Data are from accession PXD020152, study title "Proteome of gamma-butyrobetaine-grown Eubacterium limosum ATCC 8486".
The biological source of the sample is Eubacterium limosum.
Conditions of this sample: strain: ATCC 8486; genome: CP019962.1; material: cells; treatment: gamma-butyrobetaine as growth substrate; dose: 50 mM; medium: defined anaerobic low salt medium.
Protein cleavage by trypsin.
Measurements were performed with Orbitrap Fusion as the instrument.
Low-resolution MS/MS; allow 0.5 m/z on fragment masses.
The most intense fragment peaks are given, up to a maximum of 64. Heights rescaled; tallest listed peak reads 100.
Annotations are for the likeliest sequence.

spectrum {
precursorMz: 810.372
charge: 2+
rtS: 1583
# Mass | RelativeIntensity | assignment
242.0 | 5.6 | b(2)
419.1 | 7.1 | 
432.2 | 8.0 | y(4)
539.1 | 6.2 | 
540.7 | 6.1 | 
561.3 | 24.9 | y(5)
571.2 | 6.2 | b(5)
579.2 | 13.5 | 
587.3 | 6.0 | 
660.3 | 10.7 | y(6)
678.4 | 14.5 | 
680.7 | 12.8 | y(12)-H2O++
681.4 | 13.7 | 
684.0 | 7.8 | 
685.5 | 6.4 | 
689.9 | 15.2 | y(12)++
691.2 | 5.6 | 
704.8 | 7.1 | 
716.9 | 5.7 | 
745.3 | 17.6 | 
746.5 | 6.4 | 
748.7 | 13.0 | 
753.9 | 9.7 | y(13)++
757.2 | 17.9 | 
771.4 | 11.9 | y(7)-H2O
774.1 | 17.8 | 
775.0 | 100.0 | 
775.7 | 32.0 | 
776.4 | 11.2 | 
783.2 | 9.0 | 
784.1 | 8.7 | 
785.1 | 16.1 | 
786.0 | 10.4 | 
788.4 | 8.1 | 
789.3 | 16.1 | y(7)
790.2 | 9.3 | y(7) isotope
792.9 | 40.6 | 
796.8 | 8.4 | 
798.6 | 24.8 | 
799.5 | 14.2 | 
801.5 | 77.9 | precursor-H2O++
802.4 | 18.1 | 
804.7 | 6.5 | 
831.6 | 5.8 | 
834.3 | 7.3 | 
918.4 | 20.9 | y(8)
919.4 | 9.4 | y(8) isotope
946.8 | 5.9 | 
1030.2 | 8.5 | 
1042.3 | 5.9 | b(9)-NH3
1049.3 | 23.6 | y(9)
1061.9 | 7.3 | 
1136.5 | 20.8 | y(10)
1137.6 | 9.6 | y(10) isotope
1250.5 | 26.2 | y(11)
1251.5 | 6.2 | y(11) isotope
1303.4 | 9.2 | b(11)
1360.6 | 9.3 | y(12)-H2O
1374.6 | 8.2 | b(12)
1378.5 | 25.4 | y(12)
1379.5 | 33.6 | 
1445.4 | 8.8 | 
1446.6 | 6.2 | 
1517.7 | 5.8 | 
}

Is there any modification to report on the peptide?
No, none to report.

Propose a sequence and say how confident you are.
#1 IQQNSMEEVEDAAR, 99%

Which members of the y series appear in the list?
y4, y5, y6, y7, y8, y9, y10, y11, y12 and y13.

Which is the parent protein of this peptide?
RNA-binding protein (B2M23_15540, A0AAC9W3P0), residues 50 to 63.